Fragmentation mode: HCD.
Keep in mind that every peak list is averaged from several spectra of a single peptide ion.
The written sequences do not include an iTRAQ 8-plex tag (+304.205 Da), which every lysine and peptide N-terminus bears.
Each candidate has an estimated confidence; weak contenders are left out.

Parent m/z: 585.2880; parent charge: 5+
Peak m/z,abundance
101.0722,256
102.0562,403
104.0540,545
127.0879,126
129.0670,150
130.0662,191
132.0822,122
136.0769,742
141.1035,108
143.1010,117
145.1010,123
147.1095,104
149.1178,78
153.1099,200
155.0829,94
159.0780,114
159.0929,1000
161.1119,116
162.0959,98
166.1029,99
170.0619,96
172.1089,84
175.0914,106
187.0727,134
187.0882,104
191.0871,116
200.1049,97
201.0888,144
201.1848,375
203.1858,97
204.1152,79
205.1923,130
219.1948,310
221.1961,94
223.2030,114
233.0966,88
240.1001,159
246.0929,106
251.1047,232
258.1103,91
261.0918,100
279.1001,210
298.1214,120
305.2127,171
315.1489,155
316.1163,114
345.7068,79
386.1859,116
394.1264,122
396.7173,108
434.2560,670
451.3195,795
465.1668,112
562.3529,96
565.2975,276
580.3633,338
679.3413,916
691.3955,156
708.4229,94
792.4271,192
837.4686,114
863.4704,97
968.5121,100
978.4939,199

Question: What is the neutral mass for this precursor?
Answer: Take the m/z, subtract 1.00728, multiply what remains by 5, and you get 2921.404 Da.

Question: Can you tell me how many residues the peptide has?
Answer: A total of 19 residues.

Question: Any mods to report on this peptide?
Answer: None to report.

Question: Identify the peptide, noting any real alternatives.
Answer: EMNIADYDAELWQAMEQEK
How sure: very strong

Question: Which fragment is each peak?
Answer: 159.0929 W immonium; 679.3413 b3; 451.3195 y1; 136.0769 Y immonium; 434.2560 b1; 104.0540 M immonium; 102.0562 E immonium; 580.3633 y2; 565.2975 b2; 101.0722 Q immonium; 251.1047 int. DY-CO; 279.1001 int. DY; 978.4939 b6; 792.4271 b4; 305.2127 tag ion; 240.1001 int. EQ-H2O; 691.3955 y3-NH3; 315.1489 int. WQ; 201.0888 int. AE; 187.0727 int. AD; 394.1264 int. DYD; 386.1859 int. WQA; 159.0780 int. AD-CO; 837.4686 y4; 316.1163 int. DAE; 465.1668 int. ADYD; 246.0929 int. MN; 261.0918 int. ME; 968.5121 y5; 863.4704 b5; 200.1049 int. QA; 562.3529 y2-H2O; 708.4229 y3; 258.1103 int. EQ; 233.0966 int. ME-CO; 172.1089 int. QA-CO; 345.7068 y3-H2O^2

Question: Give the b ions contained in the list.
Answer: b1, b2, b3, b4, b5 and b6.